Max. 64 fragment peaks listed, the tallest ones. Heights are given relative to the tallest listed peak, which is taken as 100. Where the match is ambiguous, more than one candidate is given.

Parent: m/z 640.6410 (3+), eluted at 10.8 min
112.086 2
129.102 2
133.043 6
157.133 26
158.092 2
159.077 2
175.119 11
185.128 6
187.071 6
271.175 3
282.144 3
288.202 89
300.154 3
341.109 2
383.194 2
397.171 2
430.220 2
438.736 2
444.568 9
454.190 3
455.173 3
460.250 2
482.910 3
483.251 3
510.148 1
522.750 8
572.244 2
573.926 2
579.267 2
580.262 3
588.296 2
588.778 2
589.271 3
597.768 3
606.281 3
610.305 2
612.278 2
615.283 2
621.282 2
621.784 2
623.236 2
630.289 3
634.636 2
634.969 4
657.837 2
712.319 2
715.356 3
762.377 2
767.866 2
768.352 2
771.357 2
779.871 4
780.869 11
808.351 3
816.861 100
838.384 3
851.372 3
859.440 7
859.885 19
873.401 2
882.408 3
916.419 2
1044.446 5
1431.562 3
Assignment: AIC(+57.02)EDRNGQPYRGDLR
Confidence in the match: high
Also possible: -
Elemental formula: C78H126N28O27S; Calculated mass: 1918.9068 Da; Residues the ladder does not order: A1-I2, C3-R6, N7-Q9, P10-R12, G13-D14
Assignments: imm R-17 at 112.086; imm C(cam) at 133.043; a2 at 157.133; y1-17 at 158.092; y1 at 175.119; b2 at 185.128; y2-17 at 271.175; y2 at 288.202; y7-17^2+ at 430.220; y7^2+ at 438.736; y4 at 460.250; y14^3+ at 579.267; y10^2+ at 588.296; int(PYRGD) at 589.271; precursor-18^3+ at 634.636; precursor-17^3+ at 634.969; y11-17^2+ at 657.837; y13-17^2+ at 779.871; b14-17^2+ at 808.351; b14^2+ at 816.861; y7-17 at 859.440; y14-17^2+ at 859.885; b15^2+ at 873.401; y15-17^2+ at 916.419; b9 at 1044.446

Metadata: Enzymatic digestion was performed using trypsin. Data were collected on Orbitrap Exploris 480.